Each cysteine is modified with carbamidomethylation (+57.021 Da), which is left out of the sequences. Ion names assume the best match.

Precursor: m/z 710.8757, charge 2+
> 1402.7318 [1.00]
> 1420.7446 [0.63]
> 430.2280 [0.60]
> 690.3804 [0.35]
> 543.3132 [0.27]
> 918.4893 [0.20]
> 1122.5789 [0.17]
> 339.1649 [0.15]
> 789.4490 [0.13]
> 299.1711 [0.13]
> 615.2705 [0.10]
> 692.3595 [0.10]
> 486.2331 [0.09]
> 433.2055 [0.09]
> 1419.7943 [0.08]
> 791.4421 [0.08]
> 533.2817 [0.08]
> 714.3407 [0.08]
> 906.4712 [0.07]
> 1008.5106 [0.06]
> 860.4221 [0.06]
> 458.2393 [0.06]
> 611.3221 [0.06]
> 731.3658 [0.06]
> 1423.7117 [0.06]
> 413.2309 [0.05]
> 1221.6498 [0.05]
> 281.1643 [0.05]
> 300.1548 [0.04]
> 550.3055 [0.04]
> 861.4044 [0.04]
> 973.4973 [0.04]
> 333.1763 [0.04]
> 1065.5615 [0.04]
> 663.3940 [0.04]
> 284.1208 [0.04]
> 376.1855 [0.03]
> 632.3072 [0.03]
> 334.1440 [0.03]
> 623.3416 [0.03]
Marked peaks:
333.1763 y3 +GEK
430.2280 y4 +P
543.3132 y5 +L
690.3804 y6 +F
789.4490 y7 +V
918.4893 y8 +E
1065.5615 y9 +F
533.2817 y9 2+
1122.5789 y10 +G
1221.6498 y11 +V
611.3221 y11 2+
299.1711 b3 +QAV
632.3072 b6 +GFE
731.3658 b7 +V
339.1649 b4-NH3
486.2331 b5-NH3
615.2705 b6-NH3
714.3407 b7-NH3
860.4221 b8-H2O
861.4044 b8-NH3
1420.7446 parent
284.1208 internal PGE
376.1855 internal FEV
433.2055 internal VGFE
Plausible peptides:
* QAVGFEVFLPGEK: high
PTMs: none | Molecular formula: C67H101N15O19 | Precursor mass error: -2.1 ppm | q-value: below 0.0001 | Organism: Akkermansia muciniphila | Precursor neutral mass: 1419.737 Da | Residues whose order the peaks leave open: Q1-A2, G11-K13

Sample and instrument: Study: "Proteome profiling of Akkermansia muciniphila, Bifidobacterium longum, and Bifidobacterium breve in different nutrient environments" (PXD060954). Biological source: Akkermansia muciniphila ATCC BAA-835. Experimental condition: strain: ATCC BAA-835; treatment: monoculture; medium: BHI base medium; material: cell pellet; time: 24 h. The digestion used trypsin. The instrument was timsTOF Pro.